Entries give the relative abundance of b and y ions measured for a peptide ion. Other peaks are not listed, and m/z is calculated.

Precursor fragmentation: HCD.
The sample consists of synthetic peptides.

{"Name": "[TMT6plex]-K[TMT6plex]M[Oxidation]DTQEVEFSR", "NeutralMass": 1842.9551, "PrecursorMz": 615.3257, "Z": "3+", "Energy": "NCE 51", "peak_mz": [175.119, 262.151, 294.218, 367.735, 409.219, 425.249, 475.773, 538.262, 539.802, 587.428, 604.323, 637.330, 766.373, 894.432, 995.479, 1110.506], "intensity": [999, 210, 130, 10, 500, 60, 30, 130, 40, 60, 30, 290, 80, 170, 190, 40], "label": ["y1", "y2", "b1++", "b2++", "y3", "b3++", "b4++", "y4", "b5++", "b1", "b6++", "y5", "y6", "y7", "y8", "y9"]}

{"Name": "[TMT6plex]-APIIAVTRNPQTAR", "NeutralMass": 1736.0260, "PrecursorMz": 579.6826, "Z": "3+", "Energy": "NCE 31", "peak_mz": [175.119, 246.156, 286.661, 301.207, 347.204, 398.260, 472.257, 511.344, 521.791, 526.345, 557.310, 572.315, 583.366, 613.852, 624.428, 686.358, 695.465, 695.922, 718.920, 746.446, 781.964, 794.534], "intensity": [811, 94, 75, 659, 57, 38, 38, 452, 19, 320, 75, 490, 509, 57, 396, 302, 452, 264, 999, 245, 377, 94], "label": ["y1", "y2", "y5++", "b1", "y3", "b2", "y8++", "b3", "y9++", "b8++", "y10++", "y5", "b9++", "y11++", "b4", "y6", "b5", "b11++", "y13++", "b12++", "b13++", "b6"]}

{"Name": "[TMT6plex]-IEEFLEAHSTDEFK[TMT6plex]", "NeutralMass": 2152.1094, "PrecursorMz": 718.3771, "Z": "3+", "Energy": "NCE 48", "peak_mz": [343.254, 376.276, 472.297, 523.344, 601.339, 652.387, 748.408, 767.414, 861.492, 868.461, 955.493, 990.535, 1061.572], "intensity": [300, 350, 400, 220, 999, 170, 819, 70, 330, 60, 90, 270, 60], "label": ["b1", "y1", "b2", "y2", "b3", "y3", "b4", "y4", "b5", "y5", "y6", "b6", "b7"]}

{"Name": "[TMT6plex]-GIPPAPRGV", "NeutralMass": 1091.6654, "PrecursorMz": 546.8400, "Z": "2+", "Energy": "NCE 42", "peak_mz": [118.086, 175.108, 287.192, 298.679, 331.209, 347.206, 400.276, 428.262, 459.790, 499.299, 596.352, 665.418, 693.404, 806.488], "intensity": [10, 20, 669, 20, 10, 40, 999, 110, 90, 30, 160, 220, 709, 30], "label": ["y1", "y2", "b1", "y6++", "y3", "y7++", "b2", "y4", "b7++", "y5", "y6", "b5", "y7", "y8"]}

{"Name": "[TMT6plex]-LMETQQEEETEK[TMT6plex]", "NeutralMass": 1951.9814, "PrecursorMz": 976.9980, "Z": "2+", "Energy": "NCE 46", "peak_mz": [343.254, 376.276, 474.295, 505.318, 603.337, 606.366, 704.385, 735.409, 832.444, 864.451, 960.502], "intensity": [999, 320, 480, 100, 460, 100, 160, 70, 110, 40, 50], "label": ["b1", "y1", "b2", "y2", "b3", "y3", "b4", "y4", "b5", "y5", "b6"]}

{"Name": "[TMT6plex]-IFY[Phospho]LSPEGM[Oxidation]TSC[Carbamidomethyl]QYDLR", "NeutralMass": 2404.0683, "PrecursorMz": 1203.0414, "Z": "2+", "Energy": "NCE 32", "peak_mz": [175.119, 288.203, 343.254, 403.230, 490.323, 566.293, 694.352, 733.352, 846.436, 854.383, 933.468, 941.415, 1042.462, 1159.564, 1216.585, 1246.519, 1472.615, 1559.646, 1672.731], "intensity": [190, 999, 519, 70, 220, 50, 40, 230, 290, 40, 270, 130, 80, 150, 40, 60, 130, 70, 20], "label": ["y1", "y2", "b1", "y3", "b2", "y4", "y5", "b3", "b4", "y6", "b5", "y7", "y8", "b7", "b8", "y10", "y12", "y13", "y14"]}

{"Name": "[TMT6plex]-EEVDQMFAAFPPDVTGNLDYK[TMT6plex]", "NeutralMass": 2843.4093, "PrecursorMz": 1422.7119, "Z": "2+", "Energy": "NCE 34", "peak_mz": [359.213, 376.276, 488.255, 539.339, 587.324, 654.366, 702.351, 724.385, 767.450, 830.409, 881.493, 938.514, 961.450, 1039.562, 1108.518, 1138.631, 1179.555, 1250.592, 1253.657, 1350.710, 1397.661, 1447.763, 1594.831, 1665.869], "intensity": [60, 120, 130, 460, 100, 110, 430, 70, 50, 260, 40, 100, 300, 110, 320, 140, 440, 679, 50, 130, 609, 999, 130, 70], "label": ["b1", "y1", "b2", "y2", "b3", "y3", "b4", "y11++", "y4", "b5", "y5", "y6", "b6", "y7", "b7", "y8", "b8", "b9", "y9", "y10", "b10", "y11", "y12", "y13"]}

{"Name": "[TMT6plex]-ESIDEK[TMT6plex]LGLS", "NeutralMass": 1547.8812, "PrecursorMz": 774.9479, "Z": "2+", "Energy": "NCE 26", "peak_mz": [359.213, 446.245, 559.329, 580.832, 637.374, 665.885, 674.356, 722.427, 746.497, 803.398, 875.540, 990.567, 1103.651, 1190.683], "intensity": [190, 80, 90, 190, 360, 350, 519, 999, 140, 130, 420, 100, 60, 150], "label": ["b1", "b2", "b3", "b6++", "b7++", "b8++", "b4", "b9++", "y5", "b5", "y6", "y7", "y8", "y9"]}

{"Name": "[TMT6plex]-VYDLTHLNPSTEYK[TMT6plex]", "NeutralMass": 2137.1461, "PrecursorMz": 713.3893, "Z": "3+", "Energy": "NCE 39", "peak_mz": [329.239, 376.276, 477.261, 479.763, 492.302, 536.305, 539.339, 593.327, 607.329, 668.382, 720.413, 769.429, 821.461, 856.461, 953.514, 958.520, 1067.557, 1071.604, 1180.641, 1185.646], "intensity": [140, 360, 70, 490, 70, 100, 440, 170, 609, 180, 400, 240, 999, 200, 619, 120, 180, 30, 40, 20], "label": ["b1", "y1", "y6++", "b6++", "b2", "b7++", "y2", "b8++", "b3", "y3", "b4", "y4", "b5", "y5", "y6", "b6", "y7", "b7", "y8", "b8"]}

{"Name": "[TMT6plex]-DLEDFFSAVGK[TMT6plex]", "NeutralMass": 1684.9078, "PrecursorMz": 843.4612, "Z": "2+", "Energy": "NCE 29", "peak_mz": [345.197, 376.276, 433.297, 458.281, 532.366, 587.324, 603.403, 690.435, 702.351, 837.503, 849.419, 984.572, 996.488, 1083.520, 1099.599, 1154.557, 1228.641, 1253.625, 1310.647, 1341.725], "intensity": [280, 120, 549, 180, 240, 310, 180, 320, 999, 290, 270, 819, 260, 130, 280, 190, 140, 320, 80, 160], "label": ["b1", "y1", "y2", "b2", "y3", "b3", "y4", "y5", "b4", "y6", "b5", "y7", "b6", "b7", "y8", "b8", "y9", "b9", "b10", "y10"]}